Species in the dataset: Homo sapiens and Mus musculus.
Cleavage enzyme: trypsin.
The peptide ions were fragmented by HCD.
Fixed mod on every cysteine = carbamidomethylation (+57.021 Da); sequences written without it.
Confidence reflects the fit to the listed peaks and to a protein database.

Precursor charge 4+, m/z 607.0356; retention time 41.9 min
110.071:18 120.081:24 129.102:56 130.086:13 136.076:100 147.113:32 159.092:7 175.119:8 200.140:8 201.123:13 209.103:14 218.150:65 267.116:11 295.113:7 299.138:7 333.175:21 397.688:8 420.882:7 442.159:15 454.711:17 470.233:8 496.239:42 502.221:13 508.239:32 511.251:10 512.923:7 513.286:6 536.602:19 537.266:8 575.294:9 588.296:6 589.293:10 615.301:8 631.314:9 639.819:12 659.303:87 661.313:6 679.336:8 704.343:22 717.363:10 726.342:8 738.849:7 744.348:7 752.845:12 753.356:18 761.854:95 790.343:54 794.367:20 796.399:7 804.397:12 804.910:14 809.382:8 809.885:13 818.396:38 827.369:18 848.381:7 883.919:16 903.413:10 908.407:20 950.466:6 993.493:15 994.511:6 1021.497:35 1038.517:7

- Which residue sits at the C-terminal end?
  It is lysine (K).

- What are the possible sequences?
  AHRWQDNIKEEDIMYYDAK (prob. 0.99)

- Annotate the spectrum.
  110.071 = imm(H), 129.102 = y1-H2O, 130.086 = y1-NH3, 136.076 = imm(Y), 147.113 = y1, 159.092 = imm(W), 200.140 = y2-H2O, 201.123 = y2-NH3, 209.103 = b2, 218.150 = y2, 267.116 = MY-CO internal, 295.113 = MY internal, 333.175 = y3, 397.688 = b6 2+, 442.159 = YYD internal, 454.711 = b7 2+, 496.239 = y4, 508.239 = b12 3+, 511.251 = b8 2+, 575.294 = b9 2+, 631.314 = b10-NH3 2+, 639.819 = b10 2+, 659.303 = y5, 679.336 = b5, 704.343 = b11 2+, 752.845 = b12-H2O 2+, 761.854 = b12 2+, 790.343 = y6, 794.367 = b6, 809.382 = b13-H2O 2+, 809.885 = b13-NH3 2+, 818.396 = b13 2+, 883.919 = b14 2+, 908.407 = b7, 1021.497 = b8

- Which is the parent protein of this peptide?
  Voltage-dependent calcium channel subunit alpha-2/delta-2 (Cacna2d2, Q6PHS9, Mus musculus), residues 150 to 168.

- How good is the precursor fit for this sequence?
  Theoretical m/z 607.0365; mass error -1.5 ppm.

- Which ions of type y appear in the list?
  y1, y2, y3, y4, y5 and y6.

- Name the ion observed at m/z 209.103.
  Assignment for m/z 209.103: b2, i.e. the first 2 residues (AH), charge 1+.